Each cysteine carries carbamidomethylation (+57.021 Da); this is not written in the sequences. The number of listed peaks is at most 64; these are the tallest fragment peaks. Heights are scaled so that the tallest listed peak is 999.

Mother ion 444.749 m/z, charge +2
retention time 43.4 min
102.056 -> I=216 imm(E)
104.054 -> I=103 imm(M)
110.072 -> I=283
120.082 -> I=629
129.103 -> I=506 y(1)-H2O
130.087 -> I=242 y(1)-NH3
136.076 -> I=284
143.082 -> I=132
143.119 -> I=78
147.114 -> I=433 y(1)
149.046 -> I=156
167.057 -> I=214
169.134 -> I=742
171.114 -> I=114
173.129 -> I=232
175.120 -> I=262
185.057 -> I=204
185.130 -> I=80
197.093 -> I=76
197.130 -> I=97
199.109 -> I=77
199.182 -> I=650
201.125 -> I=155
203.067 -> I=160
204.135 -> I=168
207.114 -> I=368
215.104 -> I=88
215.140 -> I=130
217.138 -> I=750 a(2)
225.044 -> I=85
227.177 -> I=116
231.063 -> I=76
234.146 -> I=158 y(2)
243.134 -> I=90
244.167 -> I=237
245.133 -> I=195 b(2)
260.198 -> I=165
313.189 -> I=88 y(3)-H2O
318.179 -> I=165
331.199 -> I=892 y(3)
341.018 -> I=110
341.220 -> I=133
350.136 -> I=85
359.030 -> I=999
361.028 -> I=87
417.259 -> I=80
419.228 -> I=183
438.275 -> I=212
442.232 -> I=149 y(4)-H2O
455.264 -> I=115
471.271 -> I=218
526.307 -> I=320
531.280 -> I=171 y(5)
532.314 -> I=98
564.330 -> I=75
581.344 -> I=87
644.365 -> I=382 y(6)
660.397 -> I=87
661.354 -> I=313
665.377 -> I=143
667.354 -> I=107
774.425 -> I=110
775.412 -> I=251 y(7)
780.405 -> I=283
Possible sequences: {"IMLAEPSK": "99%"}
Elemental formula: C39H69N9O12S; Monoisotopic mass: 887.4786 Da; Intensity explained: 31%; Backbone bonds with an ion: 6 of 7; Protein match: Dihydrolipoamide dehydrogenase-binding protein of pyruvate dehydrogenase complex (PDX1, Q5AKV6); Species: Candida albicans; Order taken from the database: A4-E5
Likely interfering peptide: LIEITNGK [z=2] - y(2) = 204.135, b(2) = 227.177, y(3) = 318.179, y(4) = 419.228, y(5) = 532.314, y(6) = 661.354

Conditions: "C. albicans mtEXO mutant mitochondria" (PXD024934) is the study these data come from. Species sampled: Candida albicans. Sample details: material: isolated mitochondria; extract: FASP trypsin digest. Protein digestion was performed with trypsin. Measured on LTQ Orbitrap Elite (HCD).